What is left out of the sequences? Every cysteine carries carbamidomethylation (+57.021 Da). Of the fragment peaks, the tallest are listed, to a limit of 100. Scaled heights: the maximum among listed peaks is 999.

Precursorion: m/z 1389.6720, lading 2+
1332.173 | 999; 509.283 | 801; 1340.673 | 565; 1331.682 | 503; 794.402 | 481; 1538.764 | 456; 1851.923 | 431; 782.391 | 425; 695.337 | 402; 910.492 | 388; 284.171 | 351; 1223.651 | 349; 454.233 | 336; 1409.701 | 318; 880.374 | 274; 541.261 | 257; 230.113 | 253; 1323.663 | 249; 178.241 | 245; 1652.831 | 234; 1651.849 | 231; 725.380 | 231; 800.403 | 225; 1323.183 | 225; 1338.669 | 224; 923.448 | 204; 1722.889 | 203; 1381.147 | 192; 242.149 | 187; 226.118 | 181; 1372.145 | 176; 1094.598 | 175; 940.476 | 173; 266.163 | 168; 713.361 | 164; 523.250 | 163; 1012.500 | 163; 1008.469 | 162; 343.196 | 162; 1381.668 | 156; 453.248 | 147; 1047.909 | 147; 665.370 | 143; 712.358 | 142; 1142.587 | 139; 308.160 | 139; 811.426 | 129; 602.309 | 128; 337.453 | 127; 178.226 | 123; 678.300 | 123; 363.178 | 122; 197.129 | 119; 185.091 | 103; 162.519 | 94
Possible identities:
1. QTLQSATVEAIEADEAIKGFS[Phospho]PQHK (very high, 99%)
Modified residues: phosphorylation on S21
Chemical formula: C117H189N32O44P
Calculated monoisotopic mass: 2777.3273 Da
Error: +0.8 ppm
Explained intensity: 59%
Backbone bonds with an ion: 6 of 24
Source protein: Protein phosphatase 3 catalytic subunit alpha (Ppp3ca, P63328)
Organism: Mus musculus
Peak labels: 226.118 int(PQ), 230.113 b2, 242.149 int(LQ), 266.163 y2-H2O, 284.171 y2, 343.196 b3, 363.178 int(PQH), 453.248 b4-H2O, 454.233 b4-NH3, 509.283 y4, 541.261 b5-NH3, 712.358 b7-H2O, 725.380 y6-H3PO4, 782.391 y7-H3PO4, 811.426 b8-H2O, 880.374 y7, 910.492 y8-H3PO4, 940.476 b9-H2O, 1008.469 y8, 1012.500 b10-NH3, 1094.598 y10-H3PO4, 1223.651 y11-H3PO4, 1338.669 y12-H3PO4, 1340.673 p-H3PO4++, 1381.147 p-NH3++, 1409.701 y13-H3PO4, 1538.764 y14-H3PO4, 1651.849 y15-H3PO4, 1722.889 y16-H3PO4, 1851.923 y17-H3PO4

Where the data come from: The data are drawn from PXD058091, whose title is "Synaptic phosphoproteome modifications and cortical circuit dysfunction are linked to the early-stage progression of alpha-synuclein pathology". Sample origin: Mus musculus. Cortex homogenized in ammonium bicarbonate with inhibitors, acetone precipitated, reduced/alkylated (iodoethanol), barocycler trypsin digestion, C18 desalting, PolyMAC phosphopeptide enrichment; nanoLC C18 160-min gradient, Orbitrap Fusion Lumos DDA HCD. Sample conditions: strain: C57; material: sensorimotor cortex homogenate; treatment: alpha-synuclein preformed fibrils; time: 3 months post-injection; extract: phosphopeptide enrichment (PolyMAC). The protease used was trypsin. MS/MS on Orbitrap Fusion Lumos, fragmentation by HCD.